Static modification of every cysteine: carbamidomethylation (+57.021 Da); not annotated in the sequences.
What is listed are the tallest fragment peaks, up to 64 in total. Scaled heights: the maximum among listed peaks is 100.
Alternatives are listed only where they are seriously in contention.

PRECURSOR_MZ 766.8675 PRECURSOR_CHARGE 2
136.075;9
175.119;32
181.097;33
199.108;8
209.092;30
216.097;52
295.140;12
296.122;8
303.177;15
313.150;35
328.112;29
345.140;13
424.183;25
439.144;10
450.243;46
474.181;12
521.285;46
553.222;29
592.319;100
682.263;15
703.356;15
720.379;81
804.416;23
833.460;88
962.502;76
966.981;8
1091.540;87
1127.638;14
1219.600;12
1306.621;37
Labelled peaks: 175.119 [y1], 303.177 [y2], 450.243 [y3], 521.285 [y4], 592.319 [y5], 720.379 [y6], 833.460 [y7], 962.502 [y8], 1091.540 [y9], 1219.600 [y10], 1306.621 [y11], 703.356 [y6-NH3], 209.092 [b2-H2O], 296.122 [b3-H2O], 424.183 [b4-H2O], 553.222 [b5-H2O], 682.263 [b6-H2O], 199.108 [a2], 216.097 [int(SQ)], 295.140 [int(PSQ-H2O)], 313.150 [int(PSQ)], 345.140 [int(SQE)], 474.181 [int(SQEE)]
Proposed sequence: EPSQEELQAAFQR (very strong)
Formula: C65H101N19O24
Precursor mass error: -4.1 ppm
Explained intensity: 87%
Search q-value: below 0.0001
Protein's organism: Streptococcus mutans
Measured neutral mass: 1531.720 Da

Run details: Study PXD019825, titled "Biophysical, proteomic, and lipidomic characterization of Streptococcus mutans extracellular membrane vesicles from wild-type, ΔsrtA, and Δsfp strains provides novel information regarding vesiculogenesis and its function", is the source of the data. The sample material stems from Streptococcus mutans serotype C. Sample details: material: cytoplasmic membrane; medium: Terleckyj defined medium; genotype: srtA deletion. The peptides result from digestion with trypsin. Measurements were performed with Q Exactive HF as the instrument.